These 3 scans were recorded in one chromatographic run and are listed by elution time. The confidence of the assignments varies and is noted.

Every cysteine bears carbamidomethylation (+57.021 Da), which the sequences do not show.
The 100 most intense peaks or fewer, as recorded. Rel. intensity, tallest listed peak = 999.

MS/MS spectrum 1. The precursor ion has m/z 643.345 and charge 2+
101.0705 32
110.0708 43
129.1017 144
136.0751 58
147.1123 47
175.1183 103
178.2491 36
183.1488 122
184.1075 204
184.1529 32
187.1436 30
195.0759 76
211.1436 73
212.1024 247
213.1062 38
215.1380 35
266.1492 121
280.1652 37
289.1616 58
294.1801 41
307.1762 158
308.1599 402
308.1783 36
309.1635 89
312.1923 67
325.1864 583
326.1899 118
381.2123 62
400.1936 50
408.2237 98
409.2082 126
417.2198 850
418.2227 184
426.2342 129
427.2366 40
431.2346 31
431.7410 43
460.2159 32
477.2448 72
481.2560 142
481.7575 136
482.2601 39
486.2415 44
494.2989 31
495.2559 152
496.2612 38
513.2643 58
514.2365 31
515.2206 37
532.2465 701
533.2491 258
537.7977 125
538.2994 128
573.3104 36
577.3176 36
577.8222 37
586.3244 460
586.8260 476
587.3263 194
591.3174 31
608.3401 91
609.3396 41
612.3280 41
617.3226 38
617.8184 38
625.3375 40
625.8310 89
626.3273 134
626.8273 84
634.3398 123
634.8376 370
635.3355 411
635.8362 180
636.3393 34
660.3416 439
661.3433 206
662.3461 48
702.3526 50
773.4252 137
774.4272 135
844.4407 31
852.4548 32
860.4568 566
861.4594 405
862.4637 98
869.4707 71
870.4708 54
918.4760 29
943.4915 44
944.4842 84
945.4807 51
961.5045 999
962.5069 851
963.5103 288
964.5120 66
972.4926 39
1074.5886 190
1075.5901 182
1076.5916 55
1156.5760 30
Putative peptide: NPITSIKN(+0.98)QNR (very high)
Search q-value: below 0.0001
Measured neutral mass: 1284.675 Da
Assignments: immonium Q at 101.0705, y1 at 175.1183, internal-PI-CO at 183.1488, a2 at 184.1075, internal-PI-CO M+1 at 184.1529, internal-IT-CO at 187.1436, b2-NH3 at 195.0759, internal-PI at 211.1436, b2 at 212.1024, b2 M+1 at 213.1062, internal-IT at 215.1380, y2 at 289.1616, internal-PIT-H2O at 294.1801, b3-H2O at 307.1762, b3-NH3 at 308.1599, b3-H2O M+1 at 308.1783, b3-NH3 M+1 at 309.1635, internal-PIT at 312.1923, b3 at 325.1864, b3 M+1 at 326.1899, y3-NH3 at 400.1936, b4-H2O at 408.2237, b4-NH3 at 409.2082, y3 at 417.2198, y3 M+1 at 418.2227, b4 at 426.2342, b4 M+1 at 427.2366, y8^2 at 481.2560, y8^2 M+1 at 481.7575, y8^2 M+2 at 482.2601, b5-H2O at 495.2559, b5-H2O M+1 at 496.2612, b5 at 513.2643, y4-H2O at 514.2365, y4-NH3 at 515.2206, y4 at 532.2465, y4 M+1 at 533.2491, y9^2 at 537.7977, y9^2 M+1 at 538.2994, y10-H2O^2 at 577.3176, y10-H2O^2 M+1 at 577.8222, y10^2 at 586.3244, y10^2 M+1 at 586.8260, y10^2 M+2 at 587.3263, b6-H2O at 608.3401, b6-H2O M+1 at 609.3396, p-H2O^2 at 634.3398, p-NH3^2 at 634.8376, p-NH3^2 M+1 at 635.3355, p-NH3^2 M+2 at 635.8362, p-NH3^2 M+3 at 636.3393, y5 at 660.3416, y5 M+1 at 661.3433, y5 M+2 at 662.3461, y6 at 773.4252, y6 M+1 at 774.4272, y7 at 860.4568, y7 M+1 at 861.4594, y7 M+2 at 862.4637, b8 at 869.4707, b8 M+1 at 870.4708, y8-H2O at 943.4915, y8-NH3 at 944.4842, y8-NH3 M+1 at 945.4807, y8 at 961.5045, y8 M+1 at 962.5069, y8 M+2 at 963.5103, y8 M+3 at 964.5120, y9 at 1074.5886, y9 M+1 at 1075.5901, y9 M+2 at 1076.5916

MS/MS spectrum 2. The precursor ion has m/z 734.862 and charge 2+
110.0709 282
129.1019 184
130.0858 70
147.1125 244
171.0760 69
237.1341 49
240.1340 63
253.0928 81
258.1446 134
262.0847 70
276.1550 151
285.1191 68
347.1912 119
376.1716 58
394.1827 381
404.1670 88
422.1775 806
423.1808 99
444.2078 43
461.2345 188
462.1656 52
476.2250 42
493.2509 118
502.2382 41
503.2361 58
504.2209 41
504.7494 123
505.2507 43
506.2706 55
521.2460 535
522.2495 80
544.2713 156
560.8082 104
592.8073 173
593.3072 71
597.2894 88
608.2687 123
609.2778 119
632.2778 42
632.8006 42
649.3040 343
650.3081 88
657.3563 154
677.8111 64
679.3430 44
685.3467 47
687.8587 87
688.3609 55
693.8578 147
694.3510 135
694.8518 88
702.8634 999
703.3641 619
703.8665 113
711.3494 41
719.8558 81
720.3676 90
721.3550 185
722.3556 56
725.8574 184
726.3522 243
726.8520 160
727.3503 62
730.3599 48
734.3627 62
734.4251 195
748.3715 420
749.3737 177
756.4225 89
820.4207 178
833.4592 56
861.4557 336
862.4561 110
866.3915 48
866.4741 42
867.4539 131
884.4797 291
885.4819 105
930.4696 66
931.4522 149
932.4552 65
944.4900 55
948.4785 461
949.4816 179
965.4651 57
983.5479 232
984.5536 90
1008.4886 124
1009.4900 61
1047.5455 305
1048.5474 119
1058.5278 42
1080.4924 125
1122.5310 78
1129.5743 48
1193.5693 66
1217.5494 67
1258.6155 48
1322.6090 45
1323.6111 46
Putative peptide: (+26.02)-SGNHVQVIM(+15.99)NAEK (moderate)
Measured neutral mass: 1467.709 Da
Assignments: immonium H at 110.0709, y1-H2O at 129.1019, y1-NH3 at 130.0858, y1 at 147.1125, b2 at 171.0760, internal-HV at 237.1341, y2-H2O at 258.1446, internal-M(+15.99)N at 262.0847, y2 at 276.1550, b3 at 285.1191, y3 at 347.1912, a4 at 394.1827, b4-H2O at 404.1670, b4 at 422.1775, b4 M+1 at 423.1808, y4-NH3 at 444.2078, y4 at 461.2345, internal-M(+15.99)NAE at 462.1656, a5 at 493.2509, b5-H2O at 503.2361, b5-NH3 at 504.2209, b9^2 at 504.7494, b9^2 M+1 at 505.2507, b5 at 521.2460, b5 M+1 at 522.2495, y5-CH4SO at 544.2713, y10-CH4SO^2 at 560.8082, y10^2 at 592.8073, y10^2 M+1 at 593.3072, b11^2 at 597.2894, y5 at 608.2687, b6-NH3 at 632.2778, b6 at 649.3040, b6 M+1 at 650.3081, y6-CH4SO at 657.3563, p-CH4SO^2 at 702.8634, p-CH4SO^2 M+1 at 703.3641, p-CH4SO^2 M+2 at 703.8665, y6 at 721.3550, y6 M+1 at 722.3556, p-H2O^2 at 725.8574, p-NH3^2 at 726.3522, p-NH3^2 M+1 at 726.8520, p-NH3^2 M+2 at 727.3503, b7-H2O at 730.3599, b7 at 748.3715, b7 M+1 at 749.3737, y7-CH4SO at 756.4225, y7 at 820.4207, a8 at 833.4592, b8 at 861.4557, b8 M+1 at 862.4561, y8-CH4SO at 884.4797, y8-CH4SO M+1 at 885.4819, y8-H2O at 930.4696, y8-NH3 at 931.4522, y8-NH3 M+1 at 932.4552, b9-CH4SO at 944.4900, y8 at 948.4785, y8 M+1 at 949.4816, y9-CH4SO at 983.5479, y9-CH4SO M+1 at 984.5536, b9 at 1008.4886, b9 M+1 at 1009.4900, y9 at 1047.5455, y9 M+1 at 1048.5474, b10 at 1122.5310, b11-CH4SO at 1129.5743, b11 at 1193.5693, b12-CH4SO at 1258.6155, b12 at 1322.6090, b12 M+1 at 1323.6111

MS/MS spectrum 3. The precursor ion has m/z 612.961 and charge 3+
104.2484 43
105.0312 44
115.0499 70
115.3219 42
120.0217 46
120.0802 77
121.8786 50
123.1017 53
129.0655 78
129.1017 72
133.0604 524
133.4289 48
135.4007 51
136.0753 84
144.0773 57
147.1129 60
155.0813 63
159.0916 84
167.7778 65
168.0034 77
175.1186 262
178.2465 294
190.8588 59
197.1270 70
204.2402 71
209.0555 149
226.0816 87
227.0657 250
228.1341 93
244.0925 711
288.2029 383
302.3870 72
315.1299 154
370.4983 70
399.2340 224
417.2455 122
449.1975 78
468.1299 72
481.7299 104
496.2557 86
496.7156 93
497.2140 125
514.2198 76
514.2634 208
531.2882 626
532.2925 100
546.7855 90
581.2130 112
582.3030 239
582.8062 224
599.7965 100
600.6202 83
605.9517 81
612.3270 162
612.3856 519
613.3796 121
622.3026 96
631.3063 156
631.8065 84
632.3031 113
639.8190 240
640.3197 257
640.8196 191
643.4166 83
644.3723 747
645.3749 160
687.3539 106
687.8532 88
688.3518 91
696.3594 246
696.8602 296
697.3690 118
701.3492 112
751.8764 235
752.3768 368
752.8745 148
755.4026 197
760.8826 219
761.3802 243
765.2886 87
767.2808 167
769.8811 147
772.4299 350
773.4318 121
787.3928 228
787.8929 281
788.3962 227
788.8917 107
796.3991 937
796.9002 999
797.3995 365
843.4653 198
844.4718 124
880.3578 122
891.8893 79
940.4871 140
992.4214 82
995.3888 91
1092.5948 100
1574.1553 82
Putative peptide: DQAEIDALNAQINELR with an aluminium ion in place of three protons (+23.958 Da); the site is not settled (high)
Measured neutral mass: 1835.861 Da
Assignments: y1 at 175.1186, b2-H2O at 226.0816, b2-NH3 at 227.0657, b2 at 244.0925, y2 at 288.2029, b3 at 315.1299, y3-H2O at 399.2340, y3 at 417.2455, b4 at 468.1299, y4-NH3 at 514.2634, y4 at 531.2882, y4 M+1 at 532.2925, b5 at 581.2130, y5 at 644.3723, y5 M+1 at 645.3749, y6-NH3 at 755.4026, b7 at 767.2808, y6 at 772.4299, y6 M+1 at 773.4318, y7 at 843.4653, y7 M+1 at 844.4718, b8 at 880.3578, y8-NH3 at 940.4871

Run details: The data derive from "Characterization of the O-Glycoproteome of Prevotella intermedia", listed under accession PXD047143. The sample was prepared from Prevotella intermedia ATCC 25611 = DSM 20706. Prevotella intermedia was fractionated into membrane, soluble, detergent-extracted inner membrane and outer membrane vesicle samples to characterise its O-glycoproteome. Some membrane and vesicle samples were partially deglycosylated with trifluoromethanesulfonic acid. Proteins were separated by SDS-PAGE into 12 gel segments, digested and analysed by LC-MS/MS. Experimental condition: strain: ATCC 25611. The protease here was trypsin. The mass spectrometer was Orbitrap Fusion Lumos.